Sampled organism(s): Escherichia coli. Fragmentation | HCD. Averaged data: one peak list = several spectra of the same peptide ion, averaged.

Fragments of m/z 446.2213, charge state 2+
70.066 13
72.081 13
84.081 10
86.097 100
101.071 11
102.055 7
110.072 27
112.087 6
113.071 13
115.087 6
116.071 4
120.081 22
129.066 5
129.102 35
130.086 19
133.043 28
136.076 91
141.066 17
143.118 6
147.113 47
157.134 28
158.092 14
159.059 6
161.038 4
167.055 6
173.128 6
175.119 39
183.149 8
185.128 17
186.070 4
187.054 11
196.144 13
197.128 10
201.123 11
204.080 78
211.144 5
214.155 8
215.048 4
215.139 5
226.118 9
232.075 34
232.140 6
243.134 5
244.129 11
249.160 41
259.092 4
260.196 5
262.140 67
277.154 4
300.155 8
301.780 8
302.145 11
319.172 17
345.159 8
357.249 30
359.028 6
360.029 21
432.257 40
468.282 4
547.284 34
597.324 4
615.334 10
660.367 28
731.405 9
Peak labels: imm(L/I) = 86.097, imm(R-NH3) = 112.087, a1 = 133.043, y1-NH3 = 158.092, y1 = 175.119, a2 = 204.080, b2 = 232.075, y2 = 232.140, int(ALD) = 300.155, y3-NH3 = 302.145, y3 = 319.172, b3 = 345.159, y4 = 432.257, y5 = 547.284, y6 = 660.367, y7 = 731.405
Potential peptides:
#1 C[Carbamidomethyl]ALDISGR, firm, 99%
Elemental formula: C35H62N12O13S | Monoisotopic mass: 890.4280 Da | Protein: Histidine biosynthesis bifunctional protein HisB (hisB, P06987) | Protein positions: 269-276